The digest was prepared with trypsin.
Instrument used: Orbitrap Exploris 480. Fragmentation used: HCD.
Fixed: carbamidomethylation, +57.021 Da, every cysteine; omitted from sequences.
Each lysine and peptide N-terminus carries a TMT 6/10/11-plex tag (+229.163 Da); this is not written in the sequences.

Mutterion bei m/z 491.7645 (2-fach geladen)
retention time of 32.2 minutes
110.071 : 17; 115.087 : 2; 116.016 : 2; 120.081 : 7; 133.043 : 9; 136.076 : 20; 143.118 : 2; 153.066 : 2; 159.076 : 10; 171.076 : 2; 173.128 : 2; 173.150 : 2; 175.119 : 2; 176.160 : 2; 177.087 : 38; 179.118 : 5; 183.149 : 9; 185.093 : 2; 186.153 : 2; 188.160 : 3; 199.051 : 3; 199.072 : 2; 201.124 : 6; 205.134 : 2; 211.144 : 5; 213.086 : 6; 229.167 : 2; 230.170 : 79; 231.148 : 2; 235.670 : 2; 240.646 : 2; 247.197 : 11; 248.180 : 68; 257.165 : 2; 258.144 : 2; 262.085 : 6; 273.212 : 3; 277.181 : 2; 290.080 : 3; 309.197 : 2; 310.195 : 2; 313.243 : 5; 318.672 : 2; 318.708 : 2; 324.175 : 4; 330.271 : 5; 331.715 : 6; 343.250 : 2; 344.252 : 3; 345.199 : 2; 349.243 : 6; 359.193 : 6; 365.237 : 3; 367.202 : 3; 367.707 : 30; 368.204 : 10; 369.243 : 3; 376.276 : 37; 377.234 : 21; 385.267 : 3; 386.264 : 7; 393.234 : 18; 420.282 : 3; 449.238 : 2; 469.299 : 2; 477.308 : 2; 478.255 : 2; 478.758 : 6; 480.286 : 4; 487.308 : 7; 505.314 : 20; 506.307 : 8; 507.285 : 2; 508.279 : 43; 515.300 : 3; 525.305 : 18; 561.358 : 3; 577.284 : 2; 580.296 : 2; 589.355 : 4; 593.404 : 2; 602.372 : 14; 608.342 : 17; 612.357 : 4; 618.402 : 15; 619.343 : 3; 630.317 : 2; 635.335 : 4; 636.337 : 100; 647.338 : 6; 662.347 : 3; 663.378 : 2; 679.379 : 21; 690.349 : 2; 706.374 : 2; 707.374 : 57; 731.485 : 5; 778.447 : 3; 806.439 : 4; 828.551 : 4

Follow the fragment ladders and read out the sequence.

The precursor sits at m/z 491.7645 with charge 2+, so the neutral mass is 981.514 Da.

b series, N-terminal residue first, counted from a proton (1.007):
b1 377.234: +376.227 = F with the terminal +229.16
b2 508.279: +131.045 = M
b3 636.337: +128.058 = Q
b4 707.374: +71.037 = A
b5 806.439: +99.065 = V
Interval from the last b ion to the full peptide (MH+ less H2O): 158.07 = a mass that would fit A + S, or G + T

Together the steps give FMQAV[158.07], with each open stretch written as its mass.

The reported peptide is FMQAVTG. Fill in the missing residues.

158.07: TG, 158.069 by calculation
Peptide mass: 981.516 Da (calculated).

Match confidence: fairly high
Fragment matches:
636.337	b3+
230.170	tag ion
707.374	b4+
508.279	b2+
177.087	y2+
377.234	b1+
679.379	a4+
608.342	a3+
159.076	y2-H2O+
120.081	imm(F)
349.243	a1+
480.286	a2+
806.439	b5+
778.447	a5+
258.144	y3-H2O+
690.349	b4-NH3+